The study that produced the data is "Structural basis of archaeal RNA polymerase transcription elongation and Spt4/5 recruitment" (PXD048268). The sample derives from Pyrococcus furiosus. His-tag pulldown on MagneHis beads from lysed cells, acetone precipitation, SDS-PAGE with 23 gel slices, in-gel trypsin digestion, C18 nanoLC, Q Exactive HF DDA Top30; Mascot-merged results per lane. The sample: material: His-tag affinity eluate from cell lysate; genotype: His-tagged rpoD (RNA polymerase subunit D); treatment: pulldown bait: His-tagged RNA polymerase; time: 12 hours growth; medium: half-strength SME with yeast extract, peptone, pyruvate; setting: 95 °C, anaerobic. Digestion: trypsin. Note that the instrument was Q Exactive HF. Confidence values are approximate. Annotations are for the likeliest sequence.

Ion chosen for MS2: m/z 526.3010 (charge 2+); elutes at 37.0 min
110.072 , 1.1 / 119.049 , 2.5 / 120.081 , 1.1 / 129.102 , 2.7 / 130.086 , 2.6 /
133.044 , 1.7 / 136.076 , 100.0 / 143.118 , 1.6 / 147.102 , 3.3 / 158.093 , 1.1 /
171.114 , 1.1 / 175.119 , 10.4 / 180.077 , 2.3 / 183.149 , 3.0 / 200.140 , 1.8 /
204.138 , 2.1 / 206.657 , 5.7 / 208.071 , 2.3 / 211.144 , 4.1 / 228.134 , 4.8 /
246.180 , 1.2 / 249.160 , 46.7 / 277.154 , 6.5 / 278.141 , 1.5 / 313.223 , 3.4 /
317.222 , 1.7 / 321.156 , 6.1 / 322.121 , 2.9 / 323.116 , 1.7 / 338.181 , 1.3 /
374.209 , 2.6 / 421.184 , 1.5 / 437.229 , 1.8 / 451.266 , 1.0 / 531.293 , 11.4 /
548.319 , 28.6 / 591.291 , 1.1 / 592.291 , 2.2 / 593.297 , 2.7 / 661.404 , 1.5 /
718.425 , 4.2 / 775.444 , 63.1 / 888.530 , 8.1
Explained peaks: y1 175.12; y2 338.18; y3 451.27; y4 548.32; y5 661.40; y6 718.43; y7 775.44; y8 888.53; b2 277.15; y1-NH3 158.09; y2-NH3 321.16; y4-NH3 531.29; a2 249.16; internal LG-CO 143.12; internal LG 171.11; internal IP-CO 183.15; internal IP 211.14; internal LGG 228.13; internal PLY 374.21; imm Y 136.08
Likeliest peptide: YLGGIPLYR (0.99)
Modified residues: none
Calculated mass: 1050.5862 Da
Precursor mass error: +1.2 ppm
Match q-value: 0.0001
Neutral mass: 1050.587 Da
Residues the ladder does not order: none